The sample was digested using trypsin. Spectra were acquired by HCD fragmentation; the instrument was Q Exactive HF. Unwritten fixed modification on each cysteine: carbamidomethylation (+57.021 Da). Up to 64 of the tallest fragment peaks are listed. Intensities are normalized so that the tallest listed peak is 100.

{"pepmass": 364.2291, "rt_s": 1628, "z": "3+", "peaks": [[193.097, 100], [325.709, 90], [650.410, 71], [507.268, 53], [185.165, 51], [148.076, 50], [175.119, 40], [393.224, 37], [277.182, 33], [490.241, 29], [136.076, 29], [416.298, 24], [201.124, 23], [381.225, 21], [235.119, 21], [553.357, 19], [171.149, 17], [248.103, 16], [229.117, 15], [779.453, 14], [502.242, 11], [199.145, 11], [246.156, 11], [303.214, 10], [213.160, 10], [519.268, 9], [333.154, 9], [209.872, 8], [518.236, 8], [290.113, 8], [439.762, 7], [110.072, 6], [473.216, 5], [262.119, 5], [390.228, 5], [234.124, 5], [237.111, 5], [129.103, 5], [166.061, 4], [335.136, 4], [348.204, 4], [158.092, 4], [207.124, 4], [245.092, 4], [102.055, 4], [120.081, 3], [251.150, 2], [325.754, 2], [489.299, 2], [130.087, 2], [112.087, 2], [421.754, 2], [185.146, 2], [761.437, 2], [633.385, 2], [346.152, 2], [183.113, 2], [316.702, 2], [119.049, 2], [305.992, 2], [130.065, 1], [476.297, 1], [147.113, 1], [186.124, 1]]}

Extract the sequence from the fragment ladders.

The precursor has m/z 364.2291 and charge 3+, which gives a neutral mass of 1089.665 Da.

y ions, from the C-terminus, starting at water plus a proton (19.018):
y1 175.119: +156.101 = R
y2 303.214: +128.095 = K
y3 416.298: +113.084 = L/I
y4 553.357: +137.059 = H
y5 650.410: +97.053 = P
y6 779.453: +129.043 = E
Final y -> MH+: 311.22 = a gap (residues unknown)

Putting the steps together: <gap 311.22>EPHLKR. This is not a full sequence. Each L may be isoleucine.

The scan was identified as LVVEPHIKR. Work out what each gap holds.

311.22 = LVV (calculated 311.221)
The peptide's calculated mass is 1089.666 Da.

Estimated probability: 0.99
Assignments:
102.055	imm E
110.072	imm H
112.087	imm R-17
158.092	y1-17
171.149	internal VV-28
175.119	y1
185.165	a2
199.145	internal VV
201.124	internal VE-28
207.124	internal PH-28
213.160	b2
229.117	internal VE
235.119	internal PH
251.150	internal HI
277.182	y4(2+)
303.214	y2
325.709	y5(2+)
348.204	internal PHI
381.225	y6-18(2+)
390.228	y6(2+)
416.298	y3
439.762	y7(2+)
476.297	internal PHIK
489.299	y8(2+)
553.357	y4
633.385	y5-17
650.410	y5
761.437	y6-18
779.453	y6